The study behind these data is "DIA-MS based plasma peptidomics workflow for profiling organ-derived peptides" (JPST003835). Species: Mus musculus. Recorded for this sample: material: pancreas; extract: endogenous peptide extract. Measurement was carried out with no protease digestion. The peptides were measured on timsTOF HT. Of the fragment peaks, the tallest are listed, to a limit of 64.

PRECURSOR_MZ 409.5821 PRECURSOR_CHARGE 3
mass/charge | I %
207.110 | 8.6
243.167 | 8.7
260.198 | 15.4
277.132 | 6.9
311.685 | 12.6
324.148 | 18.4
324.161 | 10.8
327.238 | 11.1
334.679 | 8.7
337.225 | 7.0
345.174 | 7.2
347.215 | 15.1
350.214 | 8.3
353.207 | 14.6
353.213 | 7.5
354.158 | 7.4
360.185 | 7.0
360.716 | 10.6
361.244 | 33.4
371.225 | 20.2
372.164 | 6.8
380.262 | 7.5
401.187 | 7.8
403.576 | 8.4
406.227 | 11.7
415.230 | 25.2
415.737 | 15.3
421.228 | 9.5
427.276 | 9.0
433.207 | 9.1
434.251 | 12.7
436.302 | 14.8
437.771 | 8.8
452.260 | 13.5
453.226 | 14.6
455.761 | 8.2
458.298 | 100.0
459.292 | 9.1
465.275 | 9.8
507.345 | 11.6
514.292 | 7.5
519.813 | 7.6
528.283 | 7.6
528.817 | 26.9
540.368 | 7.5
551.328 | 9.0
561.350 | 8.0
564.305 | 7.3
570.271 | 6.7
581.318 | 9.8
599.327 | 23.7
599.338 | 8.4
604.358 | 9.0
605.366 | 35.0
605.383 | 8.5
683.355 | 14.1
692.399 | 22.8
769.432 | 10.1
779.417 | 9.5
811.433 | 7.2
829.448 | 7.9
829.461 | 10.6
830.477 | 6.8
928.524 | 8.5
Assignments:
243.167	y2-NH3
260.198	y2
311.685	b6^2
327.238	int(VKV)
354.158	int(HSF-H2O)
361.244	y3
372.164	int(HSF)
380.262	b4-H2O
403.576	prec-H2O^3
406.227	y7-H2O^2
415.230	y7^2
433.207	int(SFPT)
452.260	int(KVHS)
455.761	y8-H2O^2
458.298	y4
519.813	y9-H2O^2
528.817	y9^2
604.358	b6-H2O
605.366	y5
692.399	y6
769.432	b7
811.433	y7-H2O
829.461	y7
928.524	y8
Matches:
* AVKVHSFPTLK (confidence 0.99)
Mods: none | Chemical formula: C58H95N15O14 | Monoisotopic mass: 1225.7183 Da | Bond coverage: 8 of 10 | Protein match: Protein disulfide-isomerase (P4hb, P09103) | Position in protein: 436-446 | Taxon: Mus musculus | Precursor neutral mass: 1225.724 Da | Residues whose order the peaks leave open: A1-V2, L10-K11